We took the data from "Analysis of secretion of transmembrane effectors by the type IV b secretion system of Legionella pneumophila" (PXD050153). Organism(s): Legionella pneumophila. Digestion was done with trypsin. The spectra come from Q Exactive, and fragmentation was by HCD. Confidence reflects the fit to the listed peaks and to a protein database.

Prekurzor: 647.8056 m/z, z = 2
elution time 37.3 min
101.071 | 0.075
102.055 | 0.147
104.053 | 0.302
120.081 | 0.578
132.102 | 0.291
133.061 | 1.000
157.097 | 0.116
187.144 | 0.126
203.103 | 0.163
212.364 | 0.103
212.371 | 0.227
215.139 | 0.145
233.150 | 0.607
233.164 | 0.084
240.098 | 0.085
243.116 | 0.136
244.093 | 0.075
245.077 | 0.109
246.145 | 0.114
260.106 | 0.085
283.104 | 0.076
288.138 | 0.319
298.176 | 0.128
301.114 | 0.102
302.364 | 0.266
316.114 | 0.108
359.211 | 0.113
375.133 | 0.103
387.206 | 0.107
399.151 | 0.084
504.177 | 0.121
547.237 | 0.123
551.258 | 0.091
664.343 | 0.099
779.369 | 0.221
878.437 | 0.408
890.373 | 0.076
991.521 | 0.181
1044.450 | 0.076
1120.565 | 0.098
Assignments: {"132.102": "y1 +L", "233.150": "y2 +T", "157.097": "b2 +VG", "288.138": "b3 +M", "387.206": "b4 +V", "547.237": "b5 +C(cam)", "890.373": "b8 +VDE", "215.139": "y2-H2O", "1044.450": "b10-H2O", "359.211": "a4", "316.114": "int. DEA", "375.133": "int. C(cam)VD", "504.177": "int. C(cam)VDE", "102.055": "Imm-E", "104.053": "Imm-M"}
Candidates:
- VGMVC(cam)VDEATTL | 99%
PTMs: carbamidomethylation on C5 | Theoretical neutral mass: 1293.5945 Da | Mass error: +1.7 ppm | Share of listed intensity explained: 37% | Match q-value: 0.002 | Order not shown by the fragments: V1-G2, V6-E8, A9-T10